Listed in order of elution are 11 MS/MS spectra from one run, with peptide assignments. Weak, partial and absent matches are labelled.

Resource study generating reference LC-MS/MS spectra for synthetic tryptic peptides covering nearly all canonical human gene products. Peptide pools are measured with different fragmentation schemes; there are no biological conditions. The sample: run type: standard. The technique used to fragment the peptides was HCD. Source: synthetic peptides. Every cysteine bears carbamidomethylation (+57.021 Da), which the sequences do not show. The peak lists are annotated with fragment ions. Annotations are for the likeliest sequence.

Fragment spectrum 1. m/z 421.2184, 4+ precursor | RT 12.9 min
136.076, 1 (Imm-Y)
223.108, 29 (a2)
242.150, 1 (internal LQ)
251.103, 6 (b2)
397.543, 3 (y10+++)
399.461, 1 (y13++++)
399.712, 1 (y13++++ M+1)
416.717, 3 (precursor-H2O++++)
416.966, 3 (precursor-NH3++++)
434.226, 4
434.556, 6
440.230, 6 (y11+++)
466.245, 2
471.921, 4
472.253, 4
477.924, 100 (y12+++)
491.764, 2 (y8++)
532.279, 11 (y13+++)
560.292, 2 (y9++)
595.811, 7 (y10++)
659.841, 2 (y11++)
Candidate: SYLQAHQRVHTGER
Estimated probability: 0.90
Share of listed intensity explained: 90%
Order not fixed by the main ion series: Q7-R14

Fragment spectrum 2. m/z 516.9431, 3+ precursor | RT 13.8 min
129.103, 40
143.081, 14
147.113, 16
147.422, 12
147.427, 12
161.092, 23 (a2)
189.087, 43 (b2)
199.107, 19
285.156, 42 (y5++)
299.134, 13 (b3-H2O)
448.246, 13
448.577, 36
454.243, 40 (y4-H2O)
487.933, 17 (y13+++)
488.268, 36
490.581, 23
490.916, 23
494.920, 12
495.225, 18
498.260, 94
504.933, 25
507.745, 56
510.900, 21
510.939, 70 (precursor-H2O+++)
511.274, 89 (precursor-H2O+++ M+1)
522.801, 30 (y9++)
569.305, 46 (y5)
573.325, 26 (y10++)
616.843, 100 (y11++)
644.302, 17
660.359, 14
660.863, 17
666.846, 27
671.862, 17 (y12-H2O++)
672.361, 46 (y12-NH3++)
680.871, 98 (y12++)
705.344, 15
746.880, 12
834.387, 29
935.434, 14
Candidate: STQSTHPLKPEAPR
Estimated probability: 0.90
Share of listed intensity explained: 53%
Order not fixed by the main ion series: H6-K9, P10-R14

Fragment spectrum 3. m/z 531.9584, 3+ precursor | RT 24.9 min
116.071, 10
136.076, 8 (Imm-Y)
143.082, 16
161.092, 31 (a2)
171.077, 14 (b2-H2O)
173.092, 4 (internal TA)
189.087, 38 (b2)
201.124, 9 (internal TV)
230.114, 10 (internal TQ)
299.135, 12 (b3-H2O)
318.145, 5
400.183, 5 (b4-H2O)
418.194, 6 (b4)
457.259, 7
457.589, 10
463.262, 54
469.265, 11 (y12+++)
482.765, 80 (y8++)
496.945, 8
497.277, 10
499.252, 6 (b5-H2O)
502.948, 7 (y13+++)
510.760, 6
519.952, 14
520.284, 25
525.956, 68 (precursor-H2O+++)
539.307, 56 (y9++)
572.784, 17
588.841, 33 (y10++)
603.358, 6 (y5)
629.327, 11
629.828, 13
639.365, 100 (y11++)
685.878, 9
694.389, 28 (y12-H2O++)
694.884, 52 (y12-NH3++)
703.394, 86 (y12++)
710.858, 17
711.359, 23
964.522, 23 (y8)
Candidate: STQTVLPYTATRQK
Estimated probability: 0.90
Share of listed intensity explained: 73%
Order not fixed by the main ion series: P7-T9, A10-K14

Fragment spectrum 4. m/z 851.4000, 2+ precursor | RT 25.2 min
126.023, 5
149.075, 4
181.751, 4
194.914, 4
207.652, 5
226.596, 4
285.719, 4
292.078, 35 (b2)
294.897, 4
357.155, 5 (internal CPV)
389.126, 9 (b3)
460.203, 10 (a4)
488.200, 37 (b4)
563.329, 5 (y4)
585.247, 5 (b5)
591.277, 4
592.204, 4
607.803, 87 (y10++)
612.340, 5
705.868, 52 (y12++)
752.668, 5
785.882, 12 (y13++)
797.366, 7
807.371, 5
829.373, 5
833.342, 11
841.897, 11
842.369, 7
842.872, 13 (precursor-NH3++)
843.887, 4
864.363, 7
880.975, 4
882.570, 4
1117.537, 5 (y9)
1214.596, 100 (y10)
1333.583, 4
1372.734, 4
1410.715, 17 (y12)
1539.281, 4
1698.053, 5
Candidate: MCPVPPACPEPKYR
Estimated probability: 0.90
Share of listed intensity explained: 74%
Order not fixed by the main ion series: P6-E10, P11-R14

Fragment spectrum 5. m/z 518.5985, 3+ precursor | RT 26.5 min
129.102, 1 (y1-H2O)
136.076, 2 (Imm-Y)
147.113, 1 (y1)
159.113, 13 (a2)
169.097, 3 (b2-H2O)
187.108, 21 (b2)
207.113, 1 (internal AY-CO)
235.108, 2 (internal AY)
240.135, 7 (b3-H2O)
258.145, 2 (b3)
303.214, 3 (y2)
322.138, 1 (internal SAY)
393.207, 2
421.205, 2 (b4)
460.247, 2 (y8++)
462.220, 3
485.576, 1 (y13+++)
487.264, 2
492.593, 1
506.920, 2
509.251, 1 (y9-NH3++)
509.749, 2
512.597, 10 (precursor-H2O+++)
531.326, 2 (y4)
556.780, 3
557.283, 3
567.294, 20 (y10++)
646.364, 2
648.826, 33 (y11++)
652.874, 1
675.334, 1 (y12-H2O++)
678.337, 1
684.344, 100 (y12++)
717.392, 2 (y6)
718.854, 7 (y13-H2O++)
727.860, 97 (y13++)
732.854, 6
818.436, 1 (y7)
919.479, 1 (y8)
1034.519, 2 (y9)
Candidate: VSAYVDTTADLDRK
Estimated probability: 0.99
Share of listed intensity explained: 93%
Order not fixed by the main ion series: A9-D10, L11-D12

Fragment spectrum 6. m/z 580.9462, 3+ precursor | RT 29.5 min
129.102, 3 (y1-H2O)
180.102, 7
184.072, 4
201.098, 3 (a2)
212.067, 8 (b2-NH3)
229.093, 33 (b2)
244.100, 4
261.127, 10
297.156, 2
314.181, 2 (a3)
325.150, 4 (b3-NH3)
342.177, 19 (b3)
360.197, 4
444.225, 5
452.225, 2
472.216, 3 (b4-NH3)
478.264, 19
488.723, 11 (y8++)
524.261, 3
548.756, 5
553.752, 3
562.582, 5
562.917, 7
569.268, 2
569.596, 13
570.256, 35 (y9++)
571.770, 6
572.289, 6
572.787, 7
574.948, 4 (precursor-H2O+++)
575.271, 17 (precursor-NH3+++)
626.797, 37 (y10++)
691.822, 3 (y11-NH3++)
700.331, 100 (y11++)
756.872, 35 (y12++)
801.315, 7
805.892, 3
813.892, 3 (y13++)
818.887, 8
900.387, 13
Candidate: NNIFLYGCNNNNRK
Estimated probability: 0.90
Share of listed intensity explained: 69%
Order not fixed by the main ion series: G7-K14

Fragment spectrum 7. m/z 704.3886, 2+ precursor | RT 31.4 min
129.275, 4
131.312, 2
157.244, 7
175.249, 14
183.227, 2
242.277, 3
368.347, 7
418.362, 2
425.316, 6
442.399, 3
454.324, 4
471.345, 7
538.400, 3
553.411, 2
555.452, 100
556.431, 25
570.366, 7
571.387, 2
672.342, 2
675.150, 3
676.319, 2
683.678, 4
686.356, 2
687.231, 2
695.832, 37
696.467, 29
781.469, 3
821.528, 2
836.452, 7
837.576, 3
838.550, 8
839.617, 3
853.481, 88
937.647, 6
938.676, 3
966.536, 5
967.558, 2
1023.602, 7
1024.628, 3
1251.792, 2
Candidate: RGAGEVPADLGPLR
Estimated probability: 0.60

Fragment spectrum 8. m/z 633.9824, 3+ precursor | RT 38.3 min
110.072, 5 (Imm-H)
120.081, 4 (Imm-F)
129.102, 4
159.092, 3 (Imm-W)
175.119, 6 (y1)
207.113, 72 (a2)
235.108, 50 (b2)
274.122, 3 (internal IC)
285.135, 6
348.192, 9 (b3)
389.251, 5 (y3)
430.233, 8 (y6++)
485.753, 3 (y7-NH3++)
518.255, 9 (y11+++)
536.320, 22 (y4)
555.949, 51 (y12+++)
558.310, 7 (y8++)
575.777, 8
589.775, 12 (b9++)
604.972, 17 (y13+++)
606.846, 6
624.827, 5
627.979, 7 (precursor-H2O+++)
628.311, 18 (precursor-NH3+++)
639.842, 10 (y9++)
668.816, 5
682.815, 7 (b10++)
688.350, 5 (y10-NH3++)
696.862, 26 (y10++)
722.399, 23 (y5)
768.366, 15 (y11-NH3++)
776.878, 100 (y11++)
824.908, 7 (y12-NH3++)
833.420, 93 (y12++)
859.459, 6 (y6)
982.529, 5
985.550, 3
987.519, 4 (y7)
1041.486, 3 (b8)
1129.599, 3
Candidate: SFICNYKQHWFTIR
Estimated probability: 0.99
Share of listed intensity explained: 93%
Order not fixed by the main ion series: T12-I13

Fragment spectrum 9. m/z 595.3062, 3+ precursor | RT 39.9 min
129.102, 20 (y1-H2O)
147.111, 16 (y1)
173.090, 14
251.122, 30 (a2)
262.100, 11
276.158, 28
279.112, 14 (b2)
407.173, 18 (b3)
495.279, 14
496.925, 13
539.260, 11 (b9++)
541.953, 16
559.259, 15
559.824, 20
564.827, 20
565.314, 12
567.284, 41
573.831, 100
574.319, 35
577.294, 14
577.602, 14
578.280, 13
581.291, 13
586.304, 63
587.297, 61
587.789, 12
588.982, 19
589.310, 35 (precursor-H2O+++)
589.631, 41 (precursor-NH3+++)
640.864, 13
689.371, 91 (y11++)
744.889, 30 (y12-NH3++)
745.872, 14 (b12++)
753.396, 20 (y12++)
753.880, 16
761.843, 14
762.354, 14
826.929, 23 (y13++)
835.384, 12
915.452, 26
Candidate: MFQPMKNLSHIYFK
Estimated probability: 0.90
Share of listed intensity explained: 36%
Order not fixed by the main ion series: P4-S9, H10-Y12

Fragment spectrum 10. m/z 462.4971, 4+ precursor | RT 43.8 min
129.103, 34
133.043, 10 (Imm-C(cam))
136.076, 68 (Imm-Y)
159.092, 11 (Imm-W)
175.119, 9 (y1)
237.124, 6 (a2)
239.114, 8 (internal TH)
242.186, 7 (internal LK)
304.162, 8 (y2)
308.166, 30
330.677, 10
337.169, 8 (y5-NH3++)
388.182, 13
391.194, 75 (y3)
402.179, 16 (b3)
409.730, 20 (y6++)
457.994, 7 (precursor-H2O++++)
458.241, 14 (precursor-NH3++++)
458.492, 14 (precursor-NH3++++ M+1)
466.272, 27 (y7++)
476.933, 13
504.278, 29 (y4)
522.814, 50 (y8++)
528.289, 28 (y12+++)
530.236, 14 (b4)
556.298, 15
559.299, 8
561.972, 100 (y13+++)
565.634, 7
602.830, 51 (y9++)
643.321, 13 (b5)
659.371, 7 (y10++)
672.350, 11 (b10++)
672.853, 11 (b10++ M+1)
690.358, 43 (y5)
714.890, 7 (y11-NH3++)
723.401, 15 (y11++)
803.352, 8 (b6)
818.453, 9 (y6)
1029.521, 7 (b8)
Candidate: YTHQLCLLKWISER
Estimated probability: 0.99
Share of listed intensity explained: 84%
Order not fixed by the main ion series: none

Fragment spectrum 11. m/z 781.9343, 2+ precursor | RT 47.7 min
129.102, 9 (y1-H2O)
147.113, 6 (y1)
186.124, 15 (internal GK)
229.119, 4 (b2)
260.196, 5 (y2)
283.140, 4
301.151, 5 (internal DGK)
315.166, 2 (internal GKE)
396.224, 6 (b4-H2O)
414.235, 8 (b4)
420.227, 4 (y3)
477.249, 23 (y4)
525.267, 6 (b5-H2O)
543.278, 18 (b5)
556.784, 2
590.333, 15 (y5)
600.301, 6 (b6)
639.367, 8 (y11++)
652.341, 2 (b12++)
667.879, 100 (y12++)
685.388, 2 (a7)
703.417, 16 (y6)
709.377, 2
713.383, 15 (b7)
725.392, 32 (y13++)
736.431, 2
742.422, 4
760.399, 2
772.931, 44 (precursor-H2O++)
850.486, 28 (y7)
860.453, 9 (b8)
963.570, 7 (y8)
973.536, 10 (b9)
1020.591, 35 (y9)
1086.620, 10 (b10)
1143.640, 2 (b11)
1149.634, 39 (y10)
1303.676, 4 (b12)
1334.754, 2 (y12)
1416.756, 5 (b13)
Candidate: IDGKEGLFLLGCIK
Estimated probability: 0.99
Share of listed intensity explained: 97%
Order not fixed by the main ion series: none